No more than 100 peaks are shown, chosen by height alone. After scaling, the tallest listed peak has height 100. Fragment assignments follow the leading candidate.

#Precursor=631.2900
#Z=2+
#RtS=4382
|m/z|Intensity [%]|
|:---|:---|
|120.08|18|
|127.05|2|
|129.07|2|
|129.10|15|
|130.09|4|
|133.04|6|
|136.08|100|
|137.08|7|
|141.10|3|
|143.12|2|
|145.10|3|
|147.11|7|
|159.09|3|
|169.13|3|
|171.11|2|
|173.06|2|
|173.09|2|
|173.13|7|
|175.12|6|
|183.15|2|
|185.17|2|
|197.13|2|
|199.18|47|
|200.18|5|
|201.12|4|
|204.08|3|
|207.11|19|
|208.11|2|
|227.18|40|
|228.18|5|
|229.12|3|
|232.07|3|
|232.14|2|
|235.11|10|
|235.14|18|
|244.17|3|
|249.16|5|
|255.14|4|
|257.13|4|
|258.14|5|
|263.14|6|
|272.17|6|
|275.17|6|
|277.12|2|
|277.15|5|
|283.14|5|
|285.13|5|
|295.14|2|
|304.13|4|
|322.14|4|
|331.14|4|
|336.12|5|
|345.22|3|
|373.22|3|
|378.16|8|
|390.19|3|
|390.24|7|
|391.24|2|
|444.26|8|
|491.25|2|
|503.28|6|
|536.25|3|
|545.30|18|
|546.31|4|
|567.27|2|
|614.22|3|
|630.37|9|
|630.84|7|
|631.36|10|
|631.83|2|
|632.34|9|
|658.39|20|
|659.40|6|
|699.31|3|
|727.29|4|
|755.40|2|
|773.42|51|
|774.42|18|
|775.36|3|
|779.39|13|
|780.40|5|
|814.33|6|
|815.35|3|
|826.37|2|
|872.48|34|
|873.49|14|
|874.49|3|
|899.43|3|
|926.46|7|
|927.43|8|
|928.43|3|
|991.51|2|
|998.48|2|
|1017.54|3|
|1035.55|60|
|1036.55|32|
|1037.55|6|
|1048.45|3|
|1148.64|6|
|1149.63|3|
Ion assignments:
mz,ion
147.11,y1
275.17,y2
390.19,y3
503.28,y4
779.39,y6
926.46,y7
173.06,b2
336.12,b3
129.10,y1-H2O
130.09,y1-NH3
258.14,y2-NH3
120.08,imm(F)
136.08,imm(Y)
137.08,imm(Y) isotope
Top hit: GDYFFELDQK
Confidence in the match: 99%
Calculated monoisotopic mass: 1260.5663 Da; Cleavages seen: 7 of 9; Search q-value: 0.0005; From protein: Vitronectin a (vtna, A0A8P4GGY1); Observed mass: 1260.565 Da; Residues whose order the peaks leave open: G1-D2, F5-E6
Likely interfering peptide: ILYVDLTATPR (2+), giving y1 175.12, b2 227.18, y2 272.17, y3 373.22, b3 390.24, y4 444.26, y5 545.30, y6 658.39, y7 773.42, y8 872.48, y9 1035.55

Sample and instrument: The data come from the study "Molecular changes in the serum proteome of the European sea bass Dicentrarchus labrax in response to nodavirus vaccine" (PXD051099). The sample was prepared from Dicentrarchus labrax. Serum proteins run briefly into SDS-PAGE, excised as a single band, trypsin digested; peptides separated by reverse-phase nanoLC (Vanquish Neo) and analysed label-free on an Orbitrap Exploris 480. Recorded for this sample: material: blood serum. The protease used was trypsin. Spectra were acquired on Orbitrap Exploris 480.